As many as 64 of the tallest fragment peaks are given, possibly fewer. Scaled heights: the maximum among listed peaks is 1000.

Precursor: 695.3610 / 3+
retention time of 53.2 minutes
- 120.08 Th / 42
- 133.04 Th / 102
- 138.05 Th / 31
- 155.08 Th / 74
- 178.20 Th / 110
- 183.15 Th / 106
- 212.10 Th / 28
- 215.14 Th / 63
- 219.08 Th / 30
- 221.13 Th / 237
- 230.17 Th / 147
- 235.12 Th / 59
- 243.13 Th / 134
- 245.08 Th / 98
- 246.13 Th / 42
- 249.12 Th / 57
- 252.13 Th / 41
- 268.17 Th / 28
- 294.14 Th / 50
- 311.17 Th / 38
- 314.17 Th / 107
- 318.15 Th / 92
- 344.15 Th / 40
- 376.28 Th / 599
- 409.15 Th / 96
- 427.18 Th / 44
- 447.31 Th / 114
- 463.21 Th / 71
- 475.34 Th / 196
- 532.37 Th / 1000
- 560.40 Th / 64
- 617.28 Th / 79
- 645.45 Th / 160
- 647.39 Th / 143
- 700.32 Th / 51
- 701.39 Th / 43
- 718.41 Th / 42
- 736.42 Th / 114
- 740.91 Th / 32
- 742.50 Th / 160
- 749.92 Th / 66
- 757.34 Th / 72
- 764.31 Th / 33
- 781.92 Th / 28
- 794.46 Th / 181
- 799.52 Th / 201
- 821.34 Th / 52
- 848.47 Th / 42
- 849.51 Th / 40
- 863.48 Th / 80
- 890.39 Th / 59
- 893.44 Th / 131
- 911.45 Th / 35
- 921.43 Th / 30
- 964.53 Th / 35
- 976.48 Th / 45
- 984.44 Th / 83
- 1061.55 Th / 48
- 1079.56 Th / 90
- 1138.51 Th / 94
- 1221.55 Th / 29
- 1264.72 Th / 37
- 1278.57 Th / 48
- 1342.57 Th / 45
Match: TFC(cam)IPHGGGGPGM(ox)GPIGVK(tmt)
Confidence: 90%
Alternative assignments: TFC(cam)IPHGGGGP(ox)GMGPIGVK(tmt) (confidence 5%)
Modifications: carbamidomethylation on C3, oxidation on M13 and a TMT 6/10/11-plex tag on K19 | Molecular formula: C89[13C]4H147N24[15N]O25S2 | Calculated mass: 2083.0546 Da | Mass error: +3.2 ppm | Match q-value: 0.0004 | Residues whose order the peaks leave open: T1-F2, P5-G10, P11-G12
Annotation, taking the likeliest candidate: y3 532.37, y1 376.28, a2 221.13, y6 799.52, y2 475.34, y5 742.50, y4 645.45, intact tag 230.17, imm(C(cam)) 133.04, b3 409.15, b12 1138.51, b10 984.44, internal-GP 155.08, internal-PHGGGG 463.21, y15-CH4SO++ 749.92, internal-PH 235.12, b2 249.12, b14-CH4SO 1278.57, b14 1342.57, imm(F) 120.08, y13-CH4SO 1264.72, b13-CH4SO 1221.55, y15++ 781.92, internal-GGP 212.10, internal-GPI 268.17

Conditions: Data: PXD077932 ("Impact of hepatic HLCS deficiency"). Organism: Mus musculus. Sample conditions: run type: fraction series; material: liver; genotype: Hlcs floxed; time: 24 h fasted; tmt mix: eGFP-injected control and iCre-injected Hlcs liver knockout; fraction: 23. Peptides were generated by digestion with trypsin. Spectra were recorded on Orbitrap Fusion Lumos using HCD fragmentation.